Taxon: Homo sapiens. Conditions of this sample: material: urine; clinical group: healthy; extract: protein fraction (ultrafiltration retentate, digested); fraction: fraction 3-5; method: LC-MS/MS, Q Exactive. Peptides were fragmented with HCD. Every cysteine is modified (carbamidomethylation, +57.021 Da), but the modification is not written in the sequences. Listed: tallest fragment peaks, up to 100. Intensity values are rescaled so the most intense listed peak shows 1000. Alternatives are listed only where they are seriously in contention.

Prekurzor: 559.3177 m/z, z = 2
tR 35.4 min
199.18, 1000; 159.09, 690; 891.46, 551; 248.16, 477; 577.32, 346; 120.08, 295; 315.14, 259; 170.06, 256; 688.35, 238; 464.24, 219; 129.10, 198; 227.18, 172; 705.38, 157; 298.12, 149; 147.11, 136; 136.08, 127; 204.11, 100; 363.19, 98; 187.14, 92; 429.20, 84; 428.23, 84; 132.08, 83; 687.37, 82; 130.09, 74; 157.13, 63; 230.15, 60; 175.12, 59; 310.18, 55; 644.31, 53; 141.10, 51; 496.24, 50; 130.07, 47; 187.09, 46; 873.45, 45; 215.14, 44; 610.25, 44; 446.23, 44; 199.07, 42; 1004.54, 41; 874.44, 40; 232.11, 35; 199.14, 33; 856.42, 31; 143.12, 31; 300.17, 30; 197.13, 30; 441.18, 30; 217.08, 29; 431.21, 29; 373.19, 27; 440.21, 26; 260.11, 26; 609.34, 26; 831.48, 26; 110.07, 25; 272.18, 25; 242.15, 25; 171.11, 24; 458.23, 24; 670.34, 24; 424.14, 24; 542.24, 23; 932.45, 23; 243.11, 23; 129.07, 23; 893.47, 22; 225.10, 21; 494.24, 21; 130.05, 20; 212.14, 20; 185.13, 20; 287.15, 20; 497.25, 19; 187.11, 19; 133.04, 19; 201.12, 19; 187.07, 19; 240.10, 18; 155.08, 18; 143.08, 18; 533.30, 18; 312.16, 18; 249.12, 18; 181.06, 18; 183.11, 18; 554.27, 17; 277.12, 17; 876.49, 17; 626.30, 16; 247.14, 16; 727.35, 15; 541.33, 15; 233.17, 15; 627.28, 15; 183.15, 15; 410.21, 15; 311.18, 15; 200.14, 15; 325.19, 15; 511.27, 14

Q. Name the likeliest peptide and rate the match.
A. LIWQLTDTK
How sure: 0.99

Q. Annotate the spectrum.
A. [(129.10, "y1-H2O"), (130.09, "y1-NH3"), (147.11, "y1"), (159.09, "imm W"), (187.14, "LT-CO internal"), (197.13, "LT-H2O internal"), (199.07, "TD-H2O internal"), (199.18, "a2"), (215.14, "LT internal"), (217.08, "TD internal"), (227.18, "b2"), (230.15, "y2-H2O"), (242.15, "QL internal"), (248.16, "y2"), (287.15, "WQ-CO internal"), (300.17, "IW internal"), (315.14, "WQ internal"), (363.19, "y3"), (428.23, "IWQ internal"), (431.21, "LTDT internal"), (446.23, "y7^2"), (458.23, "QLTD internal"), (464.24, "y4"), (577.32, "y5"), (687.37, "y6-H2O"), (688.35, "y6-NH3"), (705.38, "y6"), (873.45, "y7-H2O"), (891.46, "y7"), (1004.54, "y8")]

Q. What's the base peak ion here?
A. Ion: a2. m/z: 199.18. Corresponds to the first 2 residues (LI), charge 1+, minus CO.